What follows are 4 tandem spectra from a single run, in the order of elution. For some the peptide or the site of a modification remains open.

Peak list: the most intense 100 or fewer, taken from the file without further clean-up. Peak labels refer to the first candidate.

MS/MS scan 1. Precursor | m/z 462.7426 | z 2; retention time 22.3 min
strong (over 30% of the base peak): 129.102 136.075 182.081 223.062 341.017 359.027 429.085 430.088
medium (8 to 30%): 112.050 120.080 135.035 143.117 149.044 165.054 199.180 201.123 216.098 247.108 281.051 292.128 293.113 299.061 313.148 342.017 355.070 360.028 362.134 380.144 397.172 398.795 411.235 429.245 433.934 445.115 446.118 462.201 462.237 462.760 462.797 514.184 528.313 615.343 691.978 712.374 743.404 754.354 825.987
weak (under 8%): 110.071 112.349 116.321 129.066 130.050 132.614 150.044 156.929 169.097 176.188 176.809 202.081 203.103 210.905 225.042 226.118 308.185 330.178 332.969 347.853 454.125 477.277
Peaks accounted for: y1 (182.081), y3 (397.172), b2 (202.081), b3 (330.178), b4 (429.245), b5 (528.313), b6 (615.343), b7 (743.404), y2-H2O (292.128), y2-NH3 (293.113), y3-NH3 (380.144), b3-NH3 (313.148), b4-H2O (411.235), Y immonium (136.075)
Proposed sequence: NSKVVSQY
Match confidence: fairly confident

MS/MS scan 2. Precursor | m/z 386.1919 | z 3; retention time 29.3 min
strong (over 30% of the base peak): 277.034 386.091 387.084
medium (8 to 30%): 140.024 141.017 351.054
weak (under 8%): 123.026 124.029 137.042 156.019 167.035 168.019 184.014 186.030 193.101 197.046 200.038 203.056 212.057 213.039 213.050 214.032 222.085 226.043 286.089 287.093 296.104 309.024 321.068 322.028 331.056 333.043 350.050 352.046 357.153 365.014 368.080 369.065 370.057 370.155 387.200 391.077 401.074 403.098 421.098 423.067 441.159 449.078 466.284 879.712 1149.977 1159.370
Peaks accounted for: none
Proposed sequence: no reliable match

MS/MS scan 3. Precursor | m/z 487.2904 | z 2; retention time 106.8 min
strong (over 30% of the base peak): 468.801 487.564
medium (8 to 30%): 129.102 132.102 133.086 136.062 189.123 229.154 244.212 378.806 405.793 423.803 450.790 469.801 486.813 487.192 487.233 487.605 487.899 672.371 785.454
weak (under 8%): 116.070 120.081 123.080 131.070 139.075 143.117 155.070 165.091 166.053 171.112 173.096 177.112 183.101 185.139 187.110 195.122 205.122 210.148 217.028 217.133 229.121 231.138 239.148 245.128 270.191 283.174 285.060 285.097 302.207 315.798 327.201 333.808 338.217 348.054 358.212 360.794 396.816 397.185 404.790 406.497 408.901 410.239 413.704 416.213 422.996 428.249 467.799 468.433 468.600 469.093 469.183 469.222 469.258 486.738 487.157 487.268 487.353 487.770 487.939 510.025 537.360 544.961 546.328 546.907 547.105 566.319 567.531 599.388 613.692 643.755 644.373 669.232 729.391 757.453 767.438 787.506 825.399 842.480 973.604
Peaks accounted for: y1 (132.102), y2 (189.123), y3 (302.207), y5 (546.328), y7 (787.506), b4 (428.249), b6 (672.371), b7 (785.454), b8 (842.480), y2-H2O (171.112), b4-H2O (410.239), b7-H2O (767.438), a6 (644.373), F immonium (120.081)
Proposed sequence: GEKLPFLGL
Match confidence: fairly confident

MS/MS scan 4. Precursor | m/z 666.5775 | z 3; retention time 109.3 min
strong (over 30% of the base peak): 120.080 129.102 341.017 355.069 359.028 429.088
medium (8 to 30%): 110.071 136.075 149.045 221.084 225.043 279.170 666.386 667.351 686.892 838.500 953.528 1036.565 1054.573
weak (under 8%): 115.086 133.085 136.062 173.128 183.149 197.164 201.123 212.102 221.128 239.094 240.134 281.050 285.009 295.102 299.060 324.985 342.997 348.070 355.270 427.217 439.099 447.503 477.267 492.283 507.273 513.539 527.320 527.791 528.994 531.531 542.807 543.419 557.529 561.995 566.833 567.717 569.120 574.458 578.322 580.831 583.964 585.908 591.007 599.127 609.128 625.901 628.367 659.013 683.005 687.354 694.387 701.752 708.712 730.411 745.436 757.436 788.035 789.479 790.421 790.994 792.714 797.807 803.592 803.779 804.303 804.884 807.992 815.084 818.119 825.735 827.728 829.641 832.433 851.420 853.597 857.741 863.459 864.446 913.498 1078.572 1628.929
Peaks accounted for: none
Proposed sequence: no peptide assigned

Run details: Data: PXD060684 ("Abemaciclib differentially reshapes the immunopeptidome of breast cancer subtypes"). Source species: Homo sapiens. Recorded for this sample: strain: CAMA-1; material: cell line; health: breast adenocarcinoma (HR+); treatment: abemaciclib. Data were acquired on peptides that had not been treated with a protease. Run on LTQ FT.